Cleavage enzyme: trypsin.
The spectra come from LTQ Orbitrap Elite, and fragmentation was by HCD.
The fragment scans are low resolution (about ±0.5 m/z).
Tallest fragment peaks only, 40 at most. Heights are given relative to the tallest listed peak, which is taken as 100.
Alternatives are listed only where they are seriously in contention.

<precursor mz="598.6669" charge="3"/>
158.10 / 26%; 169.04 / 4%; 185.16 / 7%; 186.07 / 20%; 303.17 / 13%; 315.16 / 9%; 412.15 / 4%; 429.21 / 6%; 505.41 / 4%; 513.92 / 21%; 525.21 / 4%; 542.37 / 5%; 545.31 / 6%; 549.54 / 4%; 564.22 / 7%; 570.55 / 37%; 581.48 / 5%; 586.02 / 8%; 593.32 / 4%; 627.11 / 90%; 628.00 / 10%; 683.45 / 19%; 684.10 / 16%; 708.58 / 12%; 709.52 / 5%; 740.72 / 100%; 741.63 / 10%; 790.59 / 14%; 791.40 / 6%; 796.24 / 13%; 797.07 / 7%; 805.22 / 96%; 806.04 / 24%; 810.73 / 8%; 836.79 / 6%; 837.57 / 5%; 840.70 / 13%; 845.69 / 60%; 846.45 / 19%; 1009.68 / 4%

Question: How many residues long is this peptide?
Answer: Length: 15 residues.

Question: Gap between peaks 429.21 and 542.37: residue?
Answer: Gap: 113.16 | Match: leucine or isoleucine (L/I) | Residue mass: 113.08

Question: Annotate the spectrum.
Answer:
- y2, 303.17
- y4, 545.31
- y8^2+, 513.92
- y9^2+, 570.55
- y10^2+, 627.11
- y11^2+, 683.45
- y12^2+, 740.72
- y13^2+, 805.22
- y14^2+, 840.70
- b2, 186.07
- b3, 315.16
- b4, 429.21
- b5, 542.37
- b14^2+, 810.73
- b2-NH3, 169.04
- b4-NH3, 412.15
- b5-NH3, 525.21
- a2 or y1-NH3, 158.10

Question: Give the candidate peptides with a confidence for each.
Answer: NAENIILPLRDLEQR
Confidence: confident, 99%

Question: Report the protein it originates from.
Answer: SLH domain-containing protein (Ccel_0288, B8I595, Ruminiclostridium cellulolyticum), residues 255 to 269.

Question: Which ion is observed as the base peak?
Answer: The signal at m/z 740.72 corresponds to y12^2+, namely the last 12 residues (NIILPLRDLEQR), charge 2+.